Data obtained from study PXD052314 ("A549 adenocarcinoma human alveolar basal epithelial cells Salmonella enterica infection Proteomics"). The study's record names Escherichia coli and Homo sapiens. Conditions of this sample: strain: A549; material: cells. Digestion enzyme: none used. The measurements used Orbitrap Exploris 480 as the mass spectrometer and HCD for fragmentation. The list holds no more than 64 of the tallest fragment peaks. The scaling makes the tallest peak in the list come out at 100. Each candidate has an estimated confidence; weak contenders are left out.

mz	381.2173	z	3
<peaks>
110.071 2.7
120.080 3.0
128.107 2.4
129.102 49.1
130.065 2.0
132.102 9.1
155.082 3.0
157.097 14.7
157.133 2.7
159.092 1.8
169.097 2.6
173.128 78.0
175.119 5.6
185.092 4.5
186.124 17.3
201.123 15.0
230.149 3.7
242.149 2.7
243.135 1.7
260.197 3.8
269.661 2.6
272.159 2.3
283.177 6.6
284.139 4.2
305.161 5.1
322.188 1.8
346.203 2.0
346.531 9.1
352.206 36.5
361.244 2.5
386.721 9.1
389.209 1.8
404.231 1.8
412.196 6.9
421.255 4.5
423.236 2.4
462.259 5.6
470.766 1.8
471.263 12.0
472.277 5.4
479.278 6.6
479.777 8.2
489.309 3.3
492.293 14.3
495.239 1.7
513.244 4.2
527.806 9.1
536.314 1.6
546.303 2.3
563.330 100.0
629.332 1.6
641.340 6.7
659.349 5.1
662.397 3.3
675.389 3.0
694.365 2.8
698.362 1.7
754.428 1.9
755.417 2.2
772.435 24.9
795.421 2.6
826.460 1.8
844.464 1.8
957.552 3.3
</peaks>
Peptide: SPGKPWQTKL (0.99)
Theoretical neutral mass: 1140.6291 Da | Explained intensity: 25% | Cleavages seen: 7 of 9 | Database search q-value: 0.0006 | Protein match: MYG1 exonuclease (MYG1, Q9HB07) | Protein positions: 120-129 | Species: Homo sapiens | Precursor neutral mass: 1140.630 Da | Order not shown by the fragments: G3-K4, W6-Q7
Fragment assignments:
<peaks>
110.071 2.7 none
120.080 3.0 none
128.107 2.4 none
129.102 49.1 none
130.065 2.0 none
132.102 9.1 y1
155.082 3.0 none
157.097 14.7 a2
157.133 2.7 none
159.092 1.8 immonium W
169.097 2.6 none
173.128 78.0 none
175.119 5.6 none
185.092 4.5 b2
186.124 17.3 none
201.123 15.0 none
230.149 3.7 none
242.149 2.7 none
243.135 1.7 none
260.197 3.8 y2
269.661 2.6 none
272.159 2.3 none
283.177 6.6 none
284.139 4.2 none
305.161 5.1 none
322.188 1.8 none
346.203 2.0 none
346.531 9.1 none
352.206 36.5 y9³⁺
361.244 2.5 y3
386.721 9.1 y6²⁺
389.209 1.8 none
404.231 1.8 none
412.196 6.9 none
421.255 4.5 none
423.236 2.4 none
462.259 5.6 none
470.766 1.8 y8-NH3²⁺
471.263 12.0 none
472.277 5.4 y4-NH3
479.278 6.6 y8²⁺
479.777 8.2 none
489.309 3.3 none
492.293 14.3 none
495.239 1.7 none
513.244 4.2 none
527.806 9.1 y9²⁺
536.314 1.6 none
546.303 2.3 none
563.330 100.0 none
629.332 1.6 none
641.340 6.7 none
659.349 5.1 none
662.397 3.3 none
675.389 3.0 y5
694.365 2.8 none
698.362 1.7 none
754.428 1.9 y6-H2O
755.417 2.2 none
772.435 24.9 y6
795.421 2.6 none
826.460 1.8 none
844.464 1.8 none
957.552 3.3 y8
</peaks>